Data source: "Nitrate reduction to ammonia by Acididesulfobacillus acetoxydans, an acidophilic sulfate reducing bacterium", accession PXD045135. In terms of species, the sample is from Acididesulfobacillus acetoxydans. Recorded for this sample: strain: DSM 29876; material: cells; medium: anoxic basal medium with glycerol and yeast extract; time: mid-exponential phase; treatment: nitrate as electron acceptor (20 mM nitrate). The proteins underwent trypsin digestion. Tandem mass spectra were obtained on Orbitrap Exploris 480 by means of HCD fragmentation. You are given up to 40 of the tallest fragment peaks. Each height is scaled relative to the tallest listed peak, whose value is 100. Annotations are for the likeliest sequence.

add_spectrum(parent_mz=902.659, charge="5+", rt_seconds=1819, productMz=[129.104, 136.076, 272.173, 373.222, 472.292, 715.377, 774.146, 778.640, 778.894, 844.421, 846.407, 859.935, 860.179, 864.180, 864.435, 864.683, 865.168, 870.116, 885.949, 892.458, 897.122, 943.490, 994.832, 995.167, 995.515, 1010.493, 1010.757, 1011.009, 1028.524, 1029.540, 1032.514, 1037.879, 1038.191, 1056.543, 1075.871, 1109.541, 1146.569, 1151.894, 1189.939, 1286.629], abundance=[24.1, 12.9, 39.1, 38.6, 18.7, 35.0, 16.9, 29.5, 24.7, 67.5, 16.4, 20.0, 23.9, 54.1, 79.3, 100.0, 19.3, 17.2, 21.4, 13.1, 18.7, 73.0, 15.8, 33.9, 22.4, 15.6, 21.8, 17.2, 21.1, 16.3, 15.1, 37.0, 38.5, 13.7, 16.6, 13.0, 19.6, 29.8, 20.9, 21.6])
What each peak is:
ion	m/z
Y immonium	136.076
y2	272.173
y3	373.222
y4	472.292
y6	715.377
y7	844.421
b23+++	870.116
y8	943.490
b26+++	994.832
b26+++ isotope	995.167
b9	1028.524
b30+++	1151.894
y11	1286.629
Assignment: KTVVEQVEDSRTQISLEDAHKVDPNYQLDDIVENEVTPR
Assignment confidence: very likely, 90%
Modifications: none | Formula: C192H310N54O71 | Intensity explained: 37% | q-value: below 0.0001 | Source protein: Transcription termination/antitermination protein NusA (nusA, A0A8S0X0F1) | Protein positions: 62-100 | Precursor neutral mass: 4508.259 Da | Residues whose order the peaks leave open: K1-D9, S10-D23, P24-Y26, Q27-L28, N34-E35, P38-R39